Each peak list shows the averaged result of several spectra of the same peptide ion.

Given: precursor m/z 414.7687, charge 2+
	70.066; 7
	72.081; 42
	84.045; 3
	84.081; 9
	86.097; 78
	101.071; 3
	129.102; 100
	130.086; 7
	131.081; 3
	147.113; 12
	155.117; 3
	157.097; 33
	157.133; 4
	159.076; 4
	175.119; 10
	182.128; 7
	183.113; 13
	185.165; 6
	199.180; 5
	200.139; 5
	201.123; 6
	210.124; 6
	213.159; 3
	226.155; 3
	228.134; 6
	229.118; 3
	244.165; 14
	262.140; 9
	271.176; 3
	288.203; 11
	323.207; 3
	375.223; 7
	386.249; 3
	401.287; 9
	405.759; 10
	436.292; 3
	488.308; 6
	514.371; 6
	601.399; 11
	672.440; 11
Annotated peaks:
* 175.12 = y1 +R
* 288.20 = y2 +L
* 401.29 = y3 +I
* 514.37 = y4 +L
* 601.40 = y5 +S
* 672.44 = y6 +A
* 157.10 = b2 +GV
* 228.13 = b3 +A
* 271.18 = y2-NH3
* 210.12 = b3-H2O
* 129.10 = a2
* 200.14 = a3
* 405.76 = prec-H2O++
* 131.08 = internal AS-CO
* 159.08 = internal AS
* 183.11 = internal SL-H2O
* 201.12 = internal SL
* 72.08 = imm. V
* 86.10 = imm. L/I
What it could be:
1) GVASLILR (very strong, 99%)
Chemical formula: C37H69N11O10
Theoretical neutral mass: 827.5229 Da
Matched intensity: 75%
Bond coverage: 6 of 7
Protein: Uncharacterized N-acetyltransferase YedL (yedL, P76319)
Organism: Escherichia coli

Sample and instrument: Origin (species): Escherichia coli. Fragmentation method: HCD.